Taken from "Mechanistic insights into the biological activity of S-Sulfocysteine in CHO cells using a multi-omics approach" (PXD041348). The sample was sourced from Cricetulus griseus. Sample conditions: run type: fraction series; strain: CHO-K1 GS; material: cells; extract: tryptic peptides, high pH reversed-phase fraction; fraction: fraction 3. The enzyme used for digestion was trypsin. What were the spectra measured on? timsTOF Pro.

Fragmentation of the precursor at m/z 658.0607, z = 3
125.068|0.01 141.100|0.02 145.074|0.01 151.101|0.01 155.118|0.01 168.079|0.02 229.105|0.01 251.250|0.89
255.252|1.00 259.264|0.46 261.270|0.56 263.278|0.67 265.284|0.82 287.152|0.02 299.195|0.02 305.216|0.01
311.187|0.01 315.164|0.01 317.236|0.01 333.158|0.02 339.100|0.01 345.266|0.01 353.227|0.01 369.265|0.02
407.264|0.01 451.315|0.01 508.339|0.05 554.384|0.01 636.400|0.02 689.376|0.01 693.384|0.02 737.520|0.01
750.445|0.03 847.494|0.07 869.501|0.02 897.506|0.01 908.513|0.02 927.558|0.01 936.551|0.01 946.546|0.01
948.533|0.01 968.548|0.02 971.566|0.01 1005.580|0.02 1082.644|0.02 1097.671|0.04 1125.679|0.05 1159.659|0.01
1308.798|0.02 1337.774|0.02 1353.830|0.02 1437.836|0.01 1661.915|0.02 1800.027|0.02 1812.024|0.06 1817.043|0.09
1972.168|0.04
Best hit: (tmtpro)-K(tmtpro)TEGTPNQGK(tmtpro) - good, 90%
Modified residues: a TMTpro tag on the N-terminus, a TMTpro tag on K1 and a TMTpro tag on K10; Precursor error: +1.6 ppm; Bond coverage: 8 of 9; Observed mass: 1971.160 Da; Order not fixed by the main ion series: T2-E3
Interpreted peaks:
ion	m/z
y5	847.494
b5	1125.679
y2	508.339
p	1972.168
y4	750.445
y7	1005.580
y3	636.400
b1^2	369.265
y6	948.533
b1	737.520
y1	451.315
whole tag	305.216